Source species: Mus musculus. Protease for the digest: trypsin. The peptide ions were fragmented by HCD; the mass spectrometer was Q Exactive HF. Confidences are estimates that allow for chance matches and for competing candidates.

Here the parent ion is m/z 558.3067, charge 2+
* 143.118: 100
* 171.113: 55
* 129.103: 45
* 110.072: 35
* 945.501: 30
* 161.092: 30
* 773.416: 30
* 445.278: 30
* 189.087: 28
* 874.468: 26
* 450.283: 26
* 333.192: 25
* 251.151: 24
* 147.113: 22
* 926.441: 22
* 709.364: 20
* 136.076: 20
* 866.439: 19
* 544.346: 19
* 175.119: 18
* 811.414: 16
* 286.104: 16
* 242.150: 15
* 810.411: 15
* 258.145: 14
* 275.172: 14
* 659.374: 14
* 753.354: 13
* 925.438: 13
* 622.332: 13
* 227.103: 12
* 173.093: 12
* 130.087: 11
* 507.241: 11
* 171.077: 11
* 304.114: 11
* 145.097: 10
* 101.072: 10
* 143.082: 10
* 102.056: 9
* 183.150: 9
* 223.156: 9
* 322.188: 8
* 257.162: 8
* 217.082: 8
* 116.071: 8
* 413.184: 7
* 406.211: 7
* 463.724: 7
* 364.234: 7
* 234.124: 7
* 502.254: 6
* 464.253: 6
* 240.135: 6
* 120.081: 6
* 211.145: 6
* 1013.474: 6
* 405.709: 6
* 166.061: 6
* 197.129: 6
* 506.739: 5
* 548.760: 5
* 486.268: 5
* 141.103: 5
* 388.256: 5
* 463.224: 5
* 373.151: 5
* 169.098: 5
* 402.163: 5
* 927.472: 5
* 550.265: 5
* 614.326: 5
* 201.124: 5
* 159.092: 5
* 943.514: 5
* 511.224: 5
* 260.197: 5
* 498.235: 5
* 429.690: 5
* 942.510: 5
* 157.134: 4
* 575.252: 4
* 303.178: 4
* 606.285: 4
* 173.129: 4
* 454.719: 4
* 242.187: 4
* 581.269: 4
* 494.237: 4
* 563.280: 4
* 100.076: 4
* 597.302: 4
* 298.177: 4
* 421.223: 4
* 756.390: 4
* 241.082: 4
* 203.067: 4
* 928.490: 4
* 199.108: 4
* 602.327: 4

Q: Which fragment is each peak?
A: y(1) at 147.113 | y(2) at 275.172 | y(3) at 388.256 | y(4) at 445.278 | y(5) at 544.346 | y(6) at 659.374 | y(7) at 773.416 | y(8) at 874.468 | y(9) at 945.501 | b(2) at 171.113 | b(3) at 242.150 | y(1)-H2O at 129.103 | y(1)-NH3 at 130.087 | y(2)-H2O at 257.162 | y(2)-NH3 at 258.145 | y(7)-NH3 at 756.390 | y(9)-H2O++ at 464.253 | a(2) at 143.118 | internal ATND at 402.163 | Imm-Q at 101.072

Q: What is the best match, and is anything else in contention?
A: GIATNDVGIQK - 0.99